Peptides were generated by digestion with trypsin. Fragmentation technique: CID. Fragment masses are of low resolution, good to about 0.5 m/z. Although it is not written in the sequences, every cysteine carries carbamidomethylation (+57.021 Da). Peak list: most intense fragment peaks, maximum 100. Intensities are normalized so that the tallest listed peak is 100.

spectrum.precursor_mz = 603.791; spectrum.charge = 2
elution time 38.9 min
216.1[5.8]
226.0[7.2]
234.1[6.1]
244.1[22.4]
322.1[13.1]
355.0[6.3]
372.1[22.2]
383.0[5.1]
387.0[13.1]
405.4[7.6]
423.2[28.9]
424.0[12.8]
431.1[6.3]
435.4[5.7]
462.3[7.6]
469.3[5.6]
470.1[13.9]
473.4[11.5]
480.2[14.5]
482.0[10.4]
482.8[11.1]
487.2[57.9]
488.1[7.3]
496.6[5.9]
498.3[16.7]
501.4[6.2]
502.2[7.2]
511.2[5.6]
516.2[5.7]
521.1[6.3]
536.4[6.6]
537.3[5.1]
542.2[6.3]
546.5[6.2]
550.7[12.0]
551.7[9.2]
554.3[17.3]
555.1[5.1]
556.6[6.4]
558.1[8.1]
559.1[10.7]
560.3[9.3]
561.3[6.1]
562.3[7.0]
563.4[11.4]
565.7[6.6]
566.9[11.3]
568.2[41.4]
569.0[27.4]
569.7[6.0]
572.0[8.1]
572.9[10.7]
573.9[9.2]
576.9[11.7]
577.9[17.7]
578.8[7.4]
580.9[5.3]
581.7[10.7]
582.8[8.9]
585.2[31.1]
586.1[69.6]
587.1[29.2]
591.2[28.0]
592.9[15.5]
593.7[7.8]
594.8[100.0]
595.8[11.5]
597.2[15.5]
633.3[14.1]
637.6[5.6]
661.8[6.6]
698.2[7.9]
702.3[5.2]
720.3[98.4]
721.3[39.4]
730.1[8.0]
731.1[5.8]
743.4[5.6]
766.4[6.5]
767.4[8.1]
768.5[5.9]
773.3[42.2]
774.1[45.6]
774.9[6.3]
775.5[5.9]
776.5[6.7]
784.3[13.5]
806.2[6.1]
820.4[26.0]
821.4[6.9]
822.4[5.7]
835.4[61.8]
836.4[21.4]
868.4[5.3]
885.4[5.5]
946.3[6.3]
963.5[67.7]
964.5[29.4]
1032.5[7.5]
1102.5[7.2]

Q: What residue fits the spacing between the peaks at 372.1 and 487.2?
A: The step is 115.1; aspartate (D) has residue mass 115.0 and matches it.

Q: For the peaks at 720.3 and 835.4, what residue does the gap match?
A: That is a gap of 115.1, so it matches aspartate (D) (residue mass 115.0).

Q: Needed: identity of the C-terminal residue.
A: R, that is, arginine.

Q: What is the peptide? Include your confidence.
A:
#1 NEQDPSLTFR (almost certain, 99%)

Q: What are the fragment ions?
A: 322.1: y2, 423.2: y3, 536.4: y4, 720.3: y6, 835.4: y7, 963.5: y8, 244.1: b2, 372.1: b3, 487.2: b4, 784.3: b7, 885.4: b8, 1032.5: b9, 702.3: y6-H2O, 226.0: b2-H2O, 355.0: b3-NH3, 470.1: b4-NH3, 868.4: b8-NH3, 216.1: a2, 594.8: precursor-H2O++, 488.1: b4 isotope, 721.3: y6 isotope, 836.4: y7 isotope, 964.5: y8 isotope